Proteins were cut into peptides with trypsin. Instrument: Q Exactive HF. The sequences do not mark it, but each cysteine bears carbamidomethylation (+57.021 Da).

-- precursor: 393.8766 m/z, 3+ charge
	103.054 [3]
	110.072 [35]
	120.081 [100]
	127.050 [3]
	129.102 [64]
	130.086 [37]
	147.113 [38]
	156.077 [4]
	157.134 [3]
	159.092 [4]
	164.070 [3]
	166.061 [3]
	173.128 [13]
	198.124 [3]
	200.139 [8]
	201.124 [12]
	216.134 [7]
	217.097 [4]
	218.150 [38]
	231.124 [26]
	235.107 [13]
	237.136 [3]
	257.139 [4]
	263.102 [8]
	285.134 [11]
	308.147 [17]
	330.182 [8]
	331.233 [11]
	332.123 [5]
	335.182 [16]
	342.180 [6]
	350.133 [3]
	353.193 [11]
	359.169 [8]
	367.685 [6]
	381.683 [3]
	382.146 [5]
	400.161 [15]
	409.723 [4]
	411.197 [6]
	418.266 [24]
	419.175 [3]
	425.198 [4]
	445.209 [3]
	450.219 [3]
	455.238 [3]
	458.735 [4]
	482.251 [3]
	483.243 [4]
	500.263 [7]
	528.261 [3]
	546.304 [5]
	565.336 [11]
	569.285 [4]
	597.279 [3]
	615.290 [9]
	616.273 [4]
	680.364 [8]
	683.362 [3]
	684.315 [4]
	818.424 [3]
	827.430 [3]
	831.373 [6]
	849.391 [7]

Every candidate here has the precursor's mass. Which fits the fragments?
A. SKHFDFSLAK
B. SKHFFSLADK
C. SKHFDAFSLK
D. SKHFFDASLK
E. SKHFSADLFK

Option A.

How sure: 99%
Annotation: 110.072 is imm H | 120.081 is imm F | 129.102 is y1-H2O+ | 130.086 is y1-NH3+ | 147.113 is y1+ | 198.124 is b2-H2O+ | 200.139 is y2-H2O+ | 201.124 is y2-NH3+ | 216.134 is b2+ | 217.097 is int(FS-H2O) | 218.150 is y2+ | 235.107 is int(FS) | 257.139 is int(HF-CO) | 263.102 is int(FD) | 285.134 is int(HF) | 308.147 is b5++ | 331.233 is y3+ | 332.123 is int(DFS-H2O) | 335.182 is b3-H2O+ | 350.133 is int(DFS) | 353.193 is b3+ | 381.683 is b6++ | 400.161 is int(HFD) | 418.266 is y4+ | 425.198 is b7++ | 482.251 is b4-H2O+ | 500.263 is b4+ | 565.336 is y5+ | 597.279 is b5-H2O+ | 615.290 is b5+ | 680.364 is y6+ | 827.430 is y7+ | 831.373 is b7-H2O+ | 849.391 is b7+